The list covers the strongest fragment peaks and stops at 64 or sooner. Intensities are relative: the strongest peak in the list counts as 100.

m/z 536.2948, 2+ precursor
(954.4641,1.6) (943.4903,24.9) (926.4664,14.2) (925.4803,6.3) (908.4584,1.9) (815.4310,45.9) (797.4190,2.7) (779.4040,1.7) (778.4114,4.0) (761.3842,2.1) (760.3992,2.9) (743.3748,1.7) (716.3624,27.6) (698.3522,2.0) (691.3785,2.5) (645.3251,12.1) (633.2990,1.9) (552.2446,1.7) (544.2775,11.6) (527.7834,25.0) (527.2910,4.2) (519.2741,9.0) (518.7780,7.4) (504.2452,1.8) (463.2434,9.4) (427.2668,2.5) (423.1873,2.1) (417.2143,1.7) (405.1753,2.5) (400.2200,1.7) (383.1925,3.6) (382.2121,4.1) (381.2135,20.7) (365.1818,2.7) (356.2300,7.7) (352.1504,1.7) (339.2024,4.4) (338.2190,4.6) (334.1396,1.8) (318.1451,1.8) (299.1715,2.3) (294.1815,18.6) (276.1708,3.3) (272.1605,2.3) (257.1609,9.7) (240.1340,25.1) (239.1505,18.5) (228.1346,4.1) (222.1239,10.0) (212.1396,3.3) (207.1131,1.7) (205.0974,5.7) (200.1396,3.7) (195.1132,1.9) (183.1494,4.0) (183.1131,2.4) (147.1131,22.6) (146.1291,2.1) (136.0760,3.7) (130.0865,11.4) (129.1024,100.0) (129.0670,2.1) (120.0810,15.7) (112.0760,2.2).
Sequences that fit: {"KQVATYSFK": "almost certain"}
Modifications: none | Formula: C50H78N12O14 | Precursor error: -0.9 ppm | Bond coverage: 8 of 8 | Neutral mass: 1070.575 Da
Peak identities:
ion	m/z
imm. F	120.0810
y1-H2O	129.1024
y1-NH3	130.0865
imm. Y	136.0760
y1	147.1131
internal QV-CO	200.1396
internal QV	228.1346
b2-H2O	239.1505
b2-NH3	240.1340
b2	257.1609
internal VAT	272.1605
y2-H2O	276.1708
y2	294.1815
internal QVA	299.1715
internal TYS-H2O	334.1396
b3-H2O	338.2190
b3-NH3	339.2024
internal TYS	352.1504
b3	356.2300
y3	381.2135
internal QVAT	400.2200
internal ATYS	423.1873
b4	427.2668
b8(2+)	463.2434
parent-H2O(2+)	527.2910
parent-NH3(2+)	527.7834
y4	544.2775
y5	645.3251
b6	691.3785
y6-H2O	698.3522
y6	716.3624
b7-H2O	760.3992
b7-NH3	761.3842
b7	778.4114
y7-H2O	797.4190
y7	815.4310
b8-NH3	908.4584
b8	925.4803
y8-NH3	926.4664
y8	943.4903

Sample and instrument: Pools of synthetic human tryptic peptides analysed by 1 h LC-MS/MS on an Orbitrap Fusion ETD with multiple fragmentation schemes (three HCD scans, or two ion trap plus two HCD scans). Sample conditions: run type: standard. Fragment ions were generated by HCD. Material: synthetic peptides.